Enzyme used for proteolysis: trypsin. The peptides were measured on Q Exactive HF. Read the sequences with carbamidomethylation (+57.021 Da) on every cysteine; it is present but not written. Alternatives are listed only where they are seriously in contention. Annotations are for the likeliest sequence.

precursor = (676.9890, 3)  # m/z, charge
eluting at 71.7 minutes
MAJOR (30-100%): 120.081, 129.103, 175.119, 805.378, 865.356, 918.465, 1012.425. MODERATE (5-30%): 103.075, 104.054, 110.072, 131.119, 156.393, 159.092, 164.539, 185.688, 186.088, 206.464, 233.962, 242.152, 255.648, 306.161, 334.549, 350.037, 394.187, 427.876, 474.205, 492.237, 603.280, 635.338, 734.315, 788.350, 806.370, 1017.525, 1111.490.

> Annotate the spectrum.
120.081 Imm-F, 918.465 y7, 805.378 y6, 865.356 b7, 1012.425 b8, 175.119 y1, 1017.525 y8, 788.350 y6-NH3, 104.054 Imm-M, 492.237 y3, 1111.490 b9, 306.161 y2, 603.280 b5, 159.092 Imm-W, 734.315 b6, 186.088 internal QG

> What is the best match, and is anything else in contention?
{"MKIDDMMFVLQGQWMR": "confident, 99%"}

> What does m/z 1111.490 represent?
What appears at m/z 1111.490 is b9, namely the first 9 residues (MKIDDMMFV), charge 1+.

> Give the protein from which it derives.
Cytochrome b-c1 complex subunit 1, mitochondrial (UQCRC1, P31930), residues 363 to 378.